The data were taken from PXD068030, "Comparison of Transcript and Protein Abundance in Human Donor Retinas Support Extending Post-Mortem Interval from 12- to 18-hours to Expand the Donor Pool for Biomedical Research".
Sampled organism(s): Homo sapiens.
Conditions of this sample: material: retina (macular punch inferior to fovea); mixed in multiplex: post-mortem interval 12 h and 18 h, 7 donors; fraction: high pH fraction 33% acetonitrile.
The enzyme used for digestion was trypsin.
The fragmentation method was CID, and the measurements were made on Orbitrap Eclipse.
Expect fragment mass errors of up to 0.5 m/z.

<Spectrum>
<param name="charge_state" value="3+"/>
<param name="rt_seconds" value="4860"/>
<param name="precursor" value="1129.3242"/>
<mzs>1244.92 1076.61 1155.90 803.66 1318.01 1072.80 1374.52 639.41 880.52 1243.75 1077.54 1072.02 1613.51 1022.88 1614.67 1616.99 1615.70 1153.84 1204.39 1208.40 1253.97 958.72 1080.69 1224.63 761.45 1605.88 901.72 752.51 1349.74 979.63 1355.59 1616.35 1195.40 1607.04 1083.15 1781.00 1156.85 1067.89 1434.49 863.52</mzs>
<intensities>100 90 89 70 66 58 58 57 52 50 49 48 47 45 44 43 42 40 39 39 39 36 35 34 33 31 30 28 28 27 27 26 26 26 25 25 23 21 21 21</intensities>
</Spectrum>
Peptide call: [TMTpro]-TILEWEPK[TMTpro]PVNQVYTVQISTK[TMTpro]
Confidence in the match: high
Alternatives: n/a
PTMs: a TMTpro tag on the N-terminus, a TMTpro tag on K8 and a TMTpro tag on K21 | Chemical formula: C138[13C]21H256N30[15N]6O43 | Theoretical neutral mass: 3384.9479 Da | Mass error: +0.9 ppm | Bond coverage: 13 of 20 | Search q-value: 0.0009 | Protein: Tissue factor (F3, P13726) | Organism: Homo sapiens | Measured neutral mass: 3384.951 Da | Order not fixed by the main ion series: T1-I2, L3-E4, W5-E6, P7-K8, P9-V10, S19-K21
Marked peaks: 639.41 is y3, 752.51 is y4, 761.45 is b4, 803.66 is b8++, 863.52 is y5-NH3, 880.52 is y5, 901.72 is b10++, 958.72 is b11++, 979.63 is y6, 1022.88 is b12++, 1072.02 is b13++, 1076.61 is b6, 1077.54 is b6 iso1, 1080.69 is y7, 1153.84 is b14++, 1155.90 is y15++, 1195.40 is b15-H2O++, 1204.39 is b15++, 1243.75 is y8, 1253.97 is b16++, 1318.01 is b17++, 1374.52 is b18++, 1434.49 is y19++, 1605.88 is b8, 1607.04 is b8 iso1, 1781.00 is y13